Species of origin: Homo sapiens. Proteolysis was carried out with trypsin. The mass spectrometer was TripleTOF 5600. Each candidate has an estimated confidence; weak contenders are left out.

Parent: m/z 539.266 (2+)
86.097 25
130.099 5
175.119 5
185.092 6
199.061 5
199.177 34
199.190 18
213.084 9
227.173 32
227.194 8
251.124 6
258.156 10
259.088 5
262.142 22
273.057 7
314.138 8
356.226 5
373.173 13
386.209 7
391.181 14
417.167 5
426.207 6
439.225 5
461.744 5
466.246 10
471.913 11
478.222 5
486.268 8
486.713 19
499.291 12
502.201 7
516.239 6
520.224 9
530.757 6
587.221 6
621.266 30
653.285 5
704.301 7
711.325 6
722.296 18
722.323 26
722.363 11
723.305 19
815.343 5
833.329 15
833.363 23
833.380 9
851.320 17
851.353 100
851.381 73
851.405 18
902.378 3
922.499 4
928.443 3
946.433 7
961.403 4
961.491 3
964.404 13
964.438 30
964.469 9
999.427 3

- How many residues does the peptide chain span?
  Residue count: 9.

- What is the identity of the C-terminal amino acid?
  Lysine, i.e. K.

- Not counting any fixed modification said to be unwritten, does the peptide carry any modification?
  No reportable modification.

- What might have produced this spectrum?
  * LLETTEEDK: high

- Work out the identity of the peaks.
  m/z 86.097: Imm-L/I
m/z 199.177: a2
m/z 227.173: b2
m/z 259.088: internal-EE
m/z 262.142: y2
m/z 373.173: y3-H2O
m/z 391.181: y3
m/z 502.201: y4-H2O
m/z 520.224: y4
m/z 530.757: precursor-NH3++
m/z 621.266: y5
m/z 704.301: y6-H2O
m/z 722.323: y6
m/z 833.363: y7-H2O
m/z 851.353: y7
m/z 946.433: y8-H2O
m/z 964.438: y8